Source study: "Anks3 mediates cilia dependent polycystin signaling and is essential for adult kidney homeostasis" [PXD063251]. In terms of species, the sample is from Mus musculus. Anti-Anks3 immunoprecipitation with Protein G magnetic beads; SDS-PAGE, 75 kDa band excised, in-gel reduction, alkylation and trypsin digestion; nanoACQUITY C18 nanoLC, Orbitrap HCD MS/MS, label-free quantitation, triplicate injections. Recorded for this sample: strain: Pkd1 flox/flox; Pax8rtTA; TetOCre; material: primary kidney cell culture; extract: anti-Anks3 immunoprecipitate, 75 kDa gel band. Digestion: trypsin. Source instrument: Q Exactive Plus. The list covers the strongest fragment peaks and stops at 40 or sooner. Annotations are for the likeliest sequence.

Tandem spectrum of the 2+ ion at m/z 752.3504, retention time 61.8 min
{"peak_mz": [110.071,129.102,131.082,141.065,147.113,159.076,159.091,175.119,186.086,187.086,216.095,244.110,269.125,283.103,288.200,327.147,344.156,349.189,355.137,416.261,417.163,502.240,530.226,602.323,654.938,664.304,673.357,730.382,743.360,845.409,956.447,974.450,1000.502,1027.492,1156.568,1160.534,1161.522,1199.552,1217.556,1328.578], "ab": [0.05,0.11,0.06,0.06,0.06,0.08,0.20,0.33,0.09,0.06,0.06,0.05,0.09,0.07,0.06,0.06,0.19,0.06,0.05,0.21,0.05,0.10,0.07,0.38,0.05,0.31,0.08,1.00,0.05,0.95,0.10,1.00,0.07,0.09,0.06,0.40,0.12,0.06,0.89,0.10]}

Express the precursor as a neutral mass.
Multiplying (m/z − 1.00728) by 2 gives a neutral mass of 1502.686 Da.

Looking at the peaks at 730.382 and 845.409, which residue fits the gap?
A difference of 115.027 is observed; it matches aspartate (D), residue mass 115.027.

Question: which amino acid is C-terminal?
Arginine [R].

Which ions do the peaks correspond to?
730.382 [y7], 974.450 [y9], 845.409 [y8], 1217.556 [y11], 1160.534 [y10], 602.323 [y5], 175.119 [y1], 664.304 [y12-H2O^2+], 416.261 [y3], 159.091 [imm(W)], 344.156 [b4], 1328.578 [y12-NH3], 956.447 [y9-H2O], 269.125 [b3-H2O], 186.086 [int(QG)], 673.357 [y6], 159.076 [b2], 1199.552 [y11-H2O], 141.065 [b2-H2O], 216.095 [int(SQ)], 288.200 [y2], 131.082 [a2]

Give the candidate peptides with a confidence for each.
ASQGWEDGAGEQLR - good

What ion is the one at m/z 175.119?
m/z 175.119: y1, the last residue (R), charge 1+.

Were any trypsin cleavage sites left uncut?
None present.

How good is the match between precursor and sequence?
The error is +7.5 ppm relative to the theoretical m/z of 752.3448.